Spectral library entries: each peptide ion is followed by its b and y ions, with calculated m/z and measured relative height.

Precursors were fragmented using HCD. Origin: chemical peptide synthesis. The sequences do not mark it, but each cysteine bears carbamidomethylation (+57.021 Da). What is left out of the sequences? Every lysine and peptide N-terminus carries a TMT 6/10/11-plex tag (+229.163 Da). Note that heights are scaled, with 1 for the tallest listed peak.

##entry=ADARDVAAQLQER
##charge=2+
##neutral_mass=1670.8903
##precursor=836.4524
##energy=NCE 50
> mz=175.119; I=1.00; assignment=y1
> mz=301.207; I=0.25; assignment=b1
> mz=304.162; I=0.12; assignment=y2
> mz=416.234; I=0.89; assignment=b2
> mz=429.238; I=0.08; assignment=b6++
> mz=432.220; I=0.08; assignment=y3
> mz=464.756; I=0.12; assignment=b7++
> mz=487.271; I=0.21; assignment=b3
> mz=500.275; I=0.07; assignment=b8++
> mz=515.270; I=0.01; assignment=y9++
> mz=545.304; I=0.08; assignment=y4
> mz=564.304; I=0.11; assignment=b9++
> mz=628.839; I=0.01; assignment=y11++
> mz=643.372; I=0.07; assignment=b4
> mz=673.363; I=0.05; assignment=y5
> mz=744.400; I=0.09; assignment=y6
> mz=758.399; I=0.11; assignment=b5
> mz=815.437; I=0.17; assignment=y7
> mz=857.468; I=0.03; assignment=b6
> mz=914.505; I=0.20; assignment=y8
> mz=928.505; I=0.04; assignment=b7
> mz=999.542; I=0.09; assignment=b8
> mz=1029.532; I=0.07; assignment=y9
> mz=1127.601; I=0.04; assignment=b9
> mz=1240.685; I=0.03; assignment=b10

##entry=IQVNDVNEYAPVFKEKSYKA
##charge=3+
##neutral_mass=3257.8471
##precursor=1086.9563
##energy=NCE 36
> mz=343.254; I=0.86; assignment=b1
> mz=447.313; I=0.18; assignment=y2
> mz=471.313; I=0.94; assignment=b2
> mz=527.837; I=0.06; assignment=y5++
> mz=570.381; I=0.37; assignment=b3
> mz=592.358; I=0.04; assignment=y6++
> mz=610.376; I=0.12; assignment=y3
> mz=684.424; I=0.18; assignment=b4
> mz=697.408; I=0.21; assignment=y4
> mz=770.987; I=0.11; assignment=y7++
> mz=799.451; I=1.00; assignment=b5
> mz=844.521; I=0.18; assignment=y8++
> mz=898.520; I=0.36; assignment=b6
> mz=942.582; I=0.71; assignment=y10++
> mz=978.100; I=0.22; assignment=y11++
> mz=1012.562; I=0.17; assignment=b7
> mz=1038.580; I=0.04; assignment=b14++
> mz=1054.666; I=0.20; assignment=y5
> mz=1059.632; I=0.15; assignment=y12++
> mz=1103.101; I=0.06; assignment=b15++
> mz=1124.153; I=0.07; assignment=y13++
> mz=1141.605; I=0.35; assignment=b8
> mz=1181.175; I=0.12; assignment=y14++
> mz=1183.709; I=0.15; assignment=y6
> mz=1230.709; I=0.15; assignment=y15++
> mz=1281.730; I=0.04; assignment=b16++
> mz=1288.222; I=0.07; assignment=y16++
> mz=1304.668; I=0.19; assignment=b9
> mz=1345.244; I=0.09; assignment=y17++
> mz=1375.706; I=0.23; assignment=b10
> mz=1394.778; I=0.05; assignment=y18++
> mz=1458.807; I=0.05; assignment=y19++
> mz=1540.967; I=0.04; assignment=y7
> mz=1688.035; I=0.07; assignment=y8
> mz=1884.156; I=0.08; assignment=y10

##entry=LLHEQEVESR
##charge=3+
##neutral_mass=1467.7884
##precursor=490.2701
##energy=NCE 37
> mz=175.119; I=0.11; assignment=y1
> mz=262.151; I=0.42; assignment=y2
> mz=297.202; I=0.38; assignment=b3++
> mz=343.254; I=0.39; assignment=b1
> mz=361.724; I=0.22; assignment=b4++
> mz=391.194; I=0.16; assignment=y3
> mz=425.753; I=0.18; assignment=b5++
> mz=456.338; I=1.00; assignment=b2
> mz=490.262; I=0.47; assignment=y4
> mz=507.236; I=0.04; assignment=y8++
> mz=539.808; I=0.02; assignment=b7++
> mz=593.397; I=0.20; assignment=b3
> mz=619.305; I=0.22; assignment=y5
> mz=722.440; I=0.08; assignment=b4
> mz=747.363; I=0.18; assignment=y6
> mz=876.406; I=0.13; assignment=y7
> mz=1013.465; I=0.01; assignment=y8

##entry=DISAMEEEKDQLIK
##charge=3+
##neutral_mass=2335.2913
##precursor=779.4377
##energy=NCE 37
> mz=345.197; I=0.96; assignment=b1
> mz=376.276; I=1.00; assignment=y1
> mz=458.281; I=0.34; assignment=b2
> mz=489.360; I=0.46; assignment=y2
> mz=545.313; I=0.33; assignment=b3
> mz=601.897; I=0.30; assignment=y6++
> mz=602.444; I=0.21; assignment=y3
> mz=616.350; I=0.34; assignment=b4
> mz=666.419; I=0.19; assignment=y7++
> mz=730.502; I=0.54; assignment=y4
> mz=730.940; I=0.19; assignment=y8++
> mz=746.392; I=0.17; assignment=b9++
> mz=747.391; I=0.29; assignment=b5
> mz=795.461; I=0.11; assignment=y9++
> mz=803.905; I=0.92; assignment=b10++
> mz=845.529; I=0.23; assignment=y5
> mz=860.981; I=0.13; assignment=y10++
> mz=867.935; I=0.43; assignment=b11++
> mz=876.433; I=0.28; assignment=b6
> mz=896.500; I=0.14; assignment=y11++
> mz=924.477; I=0.36; assignment=b12++
> mz=940.016; I=0.27; assignment=y12++
> mz=981.019; I=0.25; assignment=b13++
> mz=996.558; I=0.23; assignment=y13++
> mz=1005.476; I=0.21; assignment=b7
> mz=1134.519; I=0.16; assignment=b8
> mz=1202.787; I=0.03; assignment=y6
> mz=1331.830; I=0.02; assignment=y7
> mz=1491.776; I=0.02; assignment=b9
> mz=1589.915; I=0.02; assignment=y9
> mz=1606.803; I=0.04; assignment=b10
> mz=1720.956; I=0.03; assignment=y10

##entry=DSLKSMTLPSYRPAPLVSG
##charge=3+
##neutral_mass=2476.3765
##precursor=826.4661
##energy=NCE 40
> mz=163.071; I=0.22; assignment=y2
> mz=262.140; I=0.06; assignment=y3
> mz=345.197; I=0.58; assignment=b1
> mz=432.229; I=0.34; assignment=b2
> mz=451.789; I=0.30; assignment=b4++
> mz=472.277; I=0.21; assignment=y5
> mz=495.305; I=0.41; assignment=b5++
> mz=545.313; I=0.23; assignment=b3
> mz=560.825; I=0.56; assignment=b6++
> mz=611.349; I=1.00; assignment=b7++
> mz=640.366; I=0.15; assignment=y7
> mz=667.891; I=0.71; assignment=b8++
> mz=716.418; I=0.05; assignment=b9++
> mz=759.934; I=0.18; assignment=b10++
> mz=796.468; I=0.07; assignment=y8
> mz=841.465; I=0.09; assignment=b11++
> mz=919.516; I=0.03; assignment=b12++
> mz=959.531; I=0.07; assignment=y9
> mz=967.043; I=0.04; assignment=y16++
> mz=1003.561; I=0.04; assignment=b14++
> mz=1046.563; I=0.11; assignment=y10
> mz=1067.101; I=0.12; assignment=y18++
> mz=1108.629; I=0.07; assignment=b16++
> mz=1143.616; I=0.83; assignment=y11
> mz=1221.691; I=0.07; assignment=b7
> mz=1256.700; I=0.15; assignment=y12
> mz=1334.775; I=0.05; assignment=b8
> mz=1357.747; I=0.17; assignment=y13
> mz=1488.788; I=0.08; assignment=y14
> mz=1575.820; I=0.15; assignment=y15

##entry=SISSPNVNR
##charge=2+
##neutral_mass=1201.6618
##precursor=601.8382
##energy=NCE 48
> mz=175.119; I=1.00; assignment=y1
> mz=289.162; I=0.19; assignment=y2
> mz=317.202; I=0.85; assignment=b1
> mz=388.230; I=0.10; assignment=y3
> mz=430.286; I=0.44; assignment=b2
> mz=502.273; I=0.02; assignment=y4
> mz=517.318; I=0.62; assignment=b3
> mz=599.326; I=0.27; assignment=y5
> mz=604.350; I=0.98; assignment=b4
> mz=686.358; I=0.10; assignment=y6
> mz=701.403; I=0.03; assignment=b5
> mz=773.390; I=0.16; assignment=y7
> mz=815.446; I=0.35; assignment=b6
> mz=886.474; I=0.08; assignment=y8
> mz=914.514; I=0.02; assignment=b7

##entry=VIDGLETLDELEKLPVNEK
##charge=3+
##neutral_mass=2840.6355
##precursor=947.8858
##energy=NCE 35
> mz=329.239; I=0.38; assignment=b1
> mz=376.276; I=0.25; assignment=y1
> mz=408.245; I=0.01; assignment=y5++
> mz=442.323; I=0.16; assignment=b2
> mz=505.318; I=0.09; assignment=y2
> mz=557.350; I=0.58; assignment=b3
> mz=614.371; I=0.10; assignment=b4
> mz=619.361; I=0.20; assignment=y3
> mz=643.416; I=0.17; assignment=y7++
> mz=707.937; I=0.07; assignment=y8++
> mz=718.430; I=0.05; assignment=y4
> mz=727.455; I=0.14; assignment=b5
> mz=764.479; I=0.10; assignment=y9++
> mz=815.482; I=1.00; assignment=y5
> mz=829.000; I=0.26; assignment=y10++
> mz=856.498; I=0.17; assignment=b6
> mz=886.514; I=0.04; assignment=y11++
> mz=928.567; I=0.24; assignment=y6
> mz=943.056; I=0.04; assignment=y12++
> mz=957.545; I=0.57; assignment=b7
> mz=993.580; I=0.06; assignment=y13++
> mz=1014.087; I=0.30; assignment=b14++
> mz=1058.101; I=0.06; assignment=y14++
> mz=1062.614; I=0.02; assignment=b15++
> mz=1070.630; I=0.06; assignment=b8
> mz=1112.148; I=0.03; assignment=b16++
> mz=1114.643; I=0.02; assignment=y15++
> mz=1143.154; I=0.23; assignment=y16++
> mz=1169.170; I=0.03; assignment=b17++
> mz=1185.656; I=0.22; assignment=b9
> mz=1200.667; I=0.07; assignment=y17++
> mz=1233.691; I=0.03; assignment=b18++
> mz=1257.209; I=0.11; assignment=y18++
> mz=1285.824; I=0.06; assignment=y7
> mz=1314.699; I=0.11; assignment=b10
> mz=1414.867; I=0.05; assignment=y8
> mz=1427.783; I=0.05; assignment=b11
> mz=1527.951; I=0.02; assignment=y9
> mz=1556.826; I=0.09; assignment=b12
> mz=1656.994; I=0.02; assignment=y10
> mz=1772.021; I=0.02; assignment=y11
> mz=1914.084; I=0.01; assignment=b13

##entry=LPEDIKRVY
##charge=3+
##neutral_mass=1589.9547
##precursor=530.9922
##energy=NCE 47
> mz=182.081; I=0.05; assignment=y1
> mz=281.150; I=0.03; assignment=y2
> mz=343.254; I=1.00; assignment=b1
> mz=397.758; I=0.02; assignment=y4++
> mz=437.251; I=0.09; assignment=y3
> mz=440.307; I=0.02; assignment=b2
> mz=454.300; I=0.24; assignment=y5++
> mz=511.813; I=0.10; assignment=y6++
> mz=569.350; I=0.21; assignment=b3
> mz=576.335; I=0.05; assignment=y7++
> mz=577.863; I=0.07; assignment=b6++
> mz=624.861; I=0.27; assignment=y8++
> mz=684.377; I=0.69; assignment=b4
> mz=797.461; I=0.06; assignment=b5
> mz=907.593; I=0.05; assignment=y5
> mz=1022.620; I=0.03; assignment=y6
> mz=1151.662; I=0.02; assignment=y7
> mz=1248.715; I=0.06; assignment=y8

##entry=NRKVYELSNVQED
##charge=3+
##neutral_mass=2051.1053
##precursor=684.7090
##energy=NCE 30
> mz=134.045; I=0.11; assignment=y1
> mz=263.087; I=0.08; assignment=y2
> mz=391.146; I=0.08; assignment=y3
> mz=478.824; I=0.02; assignment=b4++
> mz=624.877; I=0.08; assignment=b6++
> mz=681.419; I=0.07; assignment=b7++
> mz=724.935; I=0.10; assignment=b8++
> mz=781.956; I=1.00; assignment=b9++
> mz=831.491; I=0.63; assignment=b10++
> mz=895.520; I=0.50; assignment=b11++
> mz=960.041; I=0.03; assignment=b12++

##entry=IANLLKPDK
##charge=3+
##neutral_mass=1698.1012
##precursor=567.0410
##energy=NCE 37
> mz=294.681; I=0.01; assignment=y3++
> mz=343.254; I=0.25; assignment=b1
> mz=376.276; I=0.65; assignment=y1
> mz=414.291; I=0.13; assignment=b2
> mz=473.310; I=0.18; assignment=y4++
> mz=491.303; I=0.07; assignment=y2
> mz=528.334; I=0.24; assignment=b3
> mz=529.852; I=0.11; assignment=y5++
> mz=556.384; I=0.62; assignment=b6++
> mz=586.394; I=0.08; assignment=y6++
> mz=588.355; I=1.00; assignment=y3
> mz=641.418; I=0.23; assignment=b4
> mz=643.416; I=0.14; assignment=y7++
> mz=662.424; I=0.41; assignment=b8++
> mz=678.934; I=0.45; assignment=y8++
> mz=754.502; I=0.20; assignment=b5
> mz=945.613; I=0.09; assignment=y4
> mz=1058.697; I=0.05; assignment=y5
> mz=1111.760; I=0.03; assignment=b6
> mz=1171.781; I=0.02; assignment=y6
> mz=1285.824; I=0.02; assignment=y7